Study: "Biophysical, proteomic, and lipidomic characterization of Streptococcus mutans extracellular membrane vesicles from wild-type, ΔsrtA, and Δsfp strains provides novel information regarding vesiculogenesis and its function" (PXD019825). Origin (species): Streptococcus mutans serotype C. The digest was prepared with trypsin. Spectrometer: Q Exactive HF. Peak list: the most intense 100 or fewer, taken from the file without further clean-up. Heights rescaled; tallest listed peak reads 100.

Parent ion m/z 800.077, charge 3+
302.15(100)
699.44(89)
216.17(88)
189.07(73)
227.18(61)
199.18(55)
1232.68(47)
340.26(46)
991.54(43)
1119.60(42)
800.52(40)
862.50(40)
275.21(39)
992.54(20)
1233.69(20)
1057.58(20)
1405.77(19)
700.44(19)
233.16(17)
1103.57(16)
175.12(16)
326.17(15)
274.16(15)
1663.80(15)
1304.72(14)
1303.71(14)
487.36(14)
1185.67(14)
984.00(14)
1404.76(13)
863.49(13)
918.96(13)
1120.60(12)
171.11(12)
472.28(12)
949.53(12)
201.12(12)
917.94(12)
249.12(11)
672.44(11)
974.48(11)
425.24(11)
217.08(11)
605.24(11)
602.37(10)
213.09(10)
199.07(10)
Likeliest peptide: MGIIFTDTDTALQEYPDLVKK (prob. 99%)
Formula: C108H172N24O35S | Cleavages seen: 12 of 20 | Protein: FeS assembly protein SufB (SMU_1293c, Q8DTP0) | Location: 134-154 | Protein's organism: Streptococcus mutans | Precursor neutral mass: 2397.209 Da | Order taken from the database: M1-G2, I4-F5, T6-D9, P16-D17, L18-V19
Fragment annotation:
* 302.15 = b3
* 699.44 = y6
* 189.07 = b2
* 227.18 = internal II
* 199.18 = internal II-CO
* 1232.68 = y10
* 991.54 = y8
* 1119.60 = y9
* 862.50 = y7
* 275.21 = y2
* 992.54 = y8 isotope
* 1233.69 = y10 isotope
* 1405.77 = y12 isotope
* 700.44 = y6 isotope
* 326.17 = internal PDL
* 274.16 = a3
* 1304.72 = y11 isotope
* 1303.71 = y11
* 487.36 = y4
* 1404.76 = y12
* 918.96 = y16(2+)
* 1120.60 = y9 isotope
* 171.11 = internal GI
* 249.12 = internal FT
* 425.24 = internal PDLV
* 217.08 = internal TD
* 213.09 = internal PD
* 199.07 = internal TD-H2O